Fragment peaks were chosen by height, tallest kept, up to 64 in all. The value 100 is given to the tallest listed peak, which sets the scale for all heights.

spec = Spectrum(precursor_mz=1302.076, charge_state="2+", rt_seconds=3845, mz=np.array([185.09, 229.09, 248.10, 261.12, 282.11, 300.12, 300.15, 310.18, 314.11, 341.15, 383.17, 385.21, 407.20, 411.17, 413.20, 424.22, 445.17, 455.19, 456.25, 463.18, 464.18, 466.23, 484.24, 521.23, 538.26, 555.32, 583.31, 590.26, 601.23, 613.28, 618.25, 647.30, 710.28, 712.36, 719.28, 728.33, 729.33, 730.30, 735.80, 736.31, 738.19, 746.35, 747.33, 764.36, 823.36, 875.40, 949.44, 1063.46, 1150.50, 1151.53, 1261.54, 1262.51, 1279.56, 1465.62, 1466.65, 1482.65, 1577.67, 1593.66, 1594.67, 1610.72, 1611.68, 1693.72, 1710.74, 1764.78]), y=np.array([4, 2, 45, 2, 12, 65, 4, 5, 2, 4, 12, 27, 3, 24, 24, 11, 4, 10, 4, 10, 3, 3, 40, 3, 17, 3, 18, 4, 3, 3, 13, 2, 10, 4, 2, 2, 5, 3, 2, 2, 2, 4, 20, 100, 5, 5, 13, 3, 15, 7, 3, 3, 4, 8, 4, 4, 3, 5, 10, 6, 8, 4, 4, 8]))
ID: [Carbamyl]-GFYPSDISVEWESNGQPENNYK
ID confidence: 99%
Share of listed intensity explained: 72%; Bond coverage: 15 of 21; From protein: Immunoglobulin heavy constant gamma 2 (IGHG2, P01859); Measured neutral mass: 2602.137 Da; Order taken from the database: G1-F2, P4-D6, G15-Q16, P17-E18, Y21-K22
Matched peaks:
310.18,y2
424.22,y3
538.26,y4
764.36,y6
949.44,y8
1063.46,y9
1150.50,y10
1279.56,y11
1465.62,y12
1594.67,y13
1693.72,y14
248.10,b2
411.17,b3
710.28,b6
823.36,b7
407.20,y3-NH3
521.23,y4-NH3
746.35,y6-H2O
747.33,y6-NH3
875.40,y7-NH3
1261.54,y11-H2O
1262.51,y11-NH3
1577.67,y13-NH3
383.17,a3
185.09,int. PS
229.09,int. NN
261.12,int. YP
282.11,int. PSD-H2O
300.12,int. PSD
341.15,int. PEN
413.20,int. PSDI
445.17,int. EWE
455.19,int. PENN
463.18,int. YPSD
618.25,int. PENNY

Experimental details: Sample organism: Homo sapiens. Sample conditions: material: lung tissue; clinical group: lung squamous cell carcinoma tumor; method: label-free LC-MS/MS, Q Exactive, basic reversed-phase fractionation; fraction: bRPLC fraction 03. Digest: trypsin. Spectra were acquired by HCD fragmentation.